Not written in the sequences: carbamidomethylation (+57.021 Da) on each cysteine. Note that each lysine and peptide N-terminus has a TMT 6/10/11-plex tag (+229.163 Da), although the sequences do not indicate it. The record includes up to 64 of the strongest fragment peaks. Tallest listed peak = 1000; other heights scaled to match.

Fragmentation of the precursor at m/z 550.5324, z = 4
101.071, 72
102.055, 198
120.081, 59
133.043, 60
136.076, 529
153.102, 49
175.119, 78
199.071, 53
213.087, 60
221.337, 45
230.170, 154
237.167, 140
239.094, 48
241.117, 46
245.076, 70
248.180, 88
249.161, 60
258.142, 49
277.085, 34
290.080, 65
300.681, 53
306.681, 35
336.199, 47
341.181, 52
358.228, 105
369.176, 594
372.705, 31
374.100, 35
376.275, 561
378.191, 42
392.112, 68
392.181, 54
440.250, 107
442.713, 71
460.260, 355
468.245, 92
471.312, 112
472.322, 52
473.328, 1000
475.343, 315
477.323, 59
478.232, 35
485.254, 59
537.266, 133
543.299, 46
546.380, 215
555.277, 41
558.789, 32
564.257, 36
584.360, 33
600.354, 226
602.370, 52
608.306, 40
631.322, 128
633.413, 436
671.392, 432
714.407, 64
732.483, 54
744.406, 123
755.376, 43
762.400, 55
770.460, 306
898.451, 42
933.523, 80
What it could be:
* QIEAVYLDEM[Oxidation]CEPK, 0.99
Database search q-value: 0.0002 | Precursor neutral mass: 2198.100 Da
Peaks accounted for: 376.275 = y1, 473.328 = y2, 237.167 = y2^2, 602.370 = y3, 762.400 = y4, 358.228 = b1, 471.312 = b2, 600.354 = b3, 671.392 = b4, 770.460 = b5, 933.523 = b6, 584.360 = y3-H2O, 245.076 = internal DE, 277.085 = internal EM[Oxidation], 290.080 = internal CE, 374.100 = internal DEM[Oxidation]-H2O, 392.112 = internal DEM[Oxidation], 392.181 = internal YLD, 101.071 = imm Q, 102.055 = imm E, 133.043 = imm C(cam), 136.076 = imm Y, 230.170 = tag ion

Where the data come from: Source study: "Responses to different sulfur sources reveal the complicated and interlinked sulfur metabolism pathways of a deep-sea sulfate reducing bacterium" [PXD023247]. Biological source: Oceanidesulfovibrio marinus. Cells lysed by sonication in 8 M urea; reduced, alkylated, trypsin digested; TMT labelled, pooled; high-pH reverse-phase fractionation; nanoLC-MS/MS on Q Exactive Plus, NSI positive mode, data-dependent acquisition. Recorded for this sample: run type: fraction series; strain: CS1; material: cells. Proteolytic enzyme: trypsin. Fragmentation by HCD; spectra measured on Q Exactive Plus.